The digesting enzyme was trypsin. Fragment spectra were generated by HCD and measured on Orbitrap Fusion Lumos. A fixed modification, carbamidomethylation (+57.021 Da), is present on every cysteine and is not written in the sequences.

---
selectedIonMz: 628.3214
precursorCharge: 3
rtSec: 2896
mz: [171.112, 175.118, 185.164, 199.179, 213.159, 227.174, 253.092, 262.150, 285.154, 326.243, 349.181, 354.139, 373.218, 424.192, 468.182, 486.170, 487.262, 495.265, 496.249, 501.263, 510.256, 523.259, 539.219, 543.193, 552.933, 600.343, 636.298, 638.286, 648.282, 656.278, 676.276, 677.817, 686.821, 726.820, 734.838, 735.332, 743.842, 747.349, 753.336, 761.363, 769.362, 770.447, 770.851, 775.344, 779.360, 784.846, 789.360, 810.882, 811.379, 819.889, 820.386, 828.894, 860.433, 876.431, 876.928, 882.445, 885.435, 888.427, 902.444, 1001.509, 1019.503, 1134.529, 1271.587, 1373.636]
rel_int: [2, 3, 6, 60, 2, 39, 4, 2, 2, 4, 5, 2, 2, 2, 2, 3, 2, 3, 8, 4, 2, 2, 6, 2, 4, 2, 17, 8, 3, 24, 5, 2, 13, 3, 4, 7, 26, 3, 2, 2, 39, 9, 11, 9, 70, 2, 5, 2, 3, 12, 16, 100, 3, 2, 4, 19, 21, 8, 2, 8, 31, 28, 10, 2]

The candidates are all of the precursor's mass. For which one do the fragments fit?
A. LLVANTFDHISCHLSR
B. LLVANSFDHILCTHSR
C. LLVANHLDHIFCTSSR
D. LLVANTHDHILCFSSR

Answer: D
b and y ions that find a matching peak: 11 for A, 9 for B, 10 for C and 21 for D.

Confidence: 0.99
Peaks accounted for: 171.112 int(VA); 175.118 y1; 185.164 int(LV-CO); 199.179 a2; 213.159 int(LV); 227.174 b2; 253.092 int(HD); 262.150 y2; 285.154 int(VAN); 326.243 b3; 349.181 y3; 354.139 int(THD); 424.192 int(ANTH); 468.182 int(NTHD); 496.249 y4; 501.263 b9++; 510.256 y8++; 552.933 y14+++; 636.298 y10++; 656.278 y5; 677.817 y11-H2O++; 686.821 y11++; 734.838 y12-H2O++; 735.332 y12-NH3++; 743.842 y12++; 769.362 y6; 770.851 y13-NH3++; 779.360 y13++; 819.889 y14-H2O++; 820.386 y14-NH3++; 828.894 y14++; 876.431 y15-H2O++; 876.928 y15-NH3++; 882.445 y7; 885.435 y15++; 1001.509 b9; 1019.503 y8; 1134.529 y9; 1271.587 y10